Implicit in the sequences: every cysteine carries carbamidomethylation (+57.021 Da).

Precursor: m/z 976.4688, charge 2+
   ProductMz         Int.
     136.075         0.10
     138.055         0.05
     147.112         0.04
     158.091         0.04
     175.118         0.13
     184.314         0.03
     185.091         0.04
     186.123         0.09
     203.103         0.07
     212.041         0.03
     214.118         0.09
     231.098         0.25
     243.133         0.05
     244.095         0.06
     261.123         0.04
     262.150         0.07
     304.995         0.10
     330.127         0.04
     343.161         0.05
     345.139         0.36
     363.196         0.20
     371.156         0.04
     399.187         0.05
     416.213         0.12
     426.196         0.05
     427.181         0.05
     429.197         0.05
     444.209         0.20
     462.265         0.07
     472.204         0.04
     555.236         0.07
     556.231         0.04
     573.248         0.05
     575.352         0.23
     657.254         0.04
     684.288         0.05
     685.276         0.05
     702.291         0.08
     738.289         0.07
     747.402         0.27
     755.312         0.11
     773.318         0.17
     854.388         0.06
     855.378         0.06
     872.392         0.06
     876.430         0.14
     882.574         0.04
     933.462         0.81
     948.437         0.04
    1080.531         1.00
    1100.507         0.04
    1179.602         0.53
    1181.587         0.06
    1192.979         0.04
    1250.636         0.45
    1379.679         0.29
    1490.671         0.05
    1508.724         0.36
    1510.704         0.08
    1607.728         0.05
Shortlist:
#1 TENVEEAVFGEGDLVTSR - 99%
Molecular formula: C82H130N22O33
Mass error: +3.1 ppm
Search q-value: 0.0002
Observed mass: 1950.923 Da
What each peak is:
1080.531 y10
933.462 y9
1179.602 y11
1250.636 y12
1508.724 y14
345.139 b3
1379.679 y13
747.402 y7
231.098 b2
575.352 y5
444.209 b4
363.196 y3
773.318 b7
876.430 y8
175.118 y1
416.213 a4
755.312 b7-H2O
214.118 internal-NV
186.123 internal-NV-CO
702.291 b6
262.150 y2
203.103 a2
555.236 b5-H2O
462.265 y4
854.388 b8-H2O
855.378 b8-NH3
872.392 b8
426.196 b4-H2O
1490.671 b14
573.248 b5
343.161 internal-ENV
685.276 b6-NH3
684.288 b6-H2O
429.197 internal-VEEA
427.181 b4-NH3
556.231 b5-NH3
472.204 internal-ENVE
330.127 internal-EEA
158.091 y1-NH3

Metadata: For digestion, trypsin was used. Instrument: Q Exactive HF-X, HCD.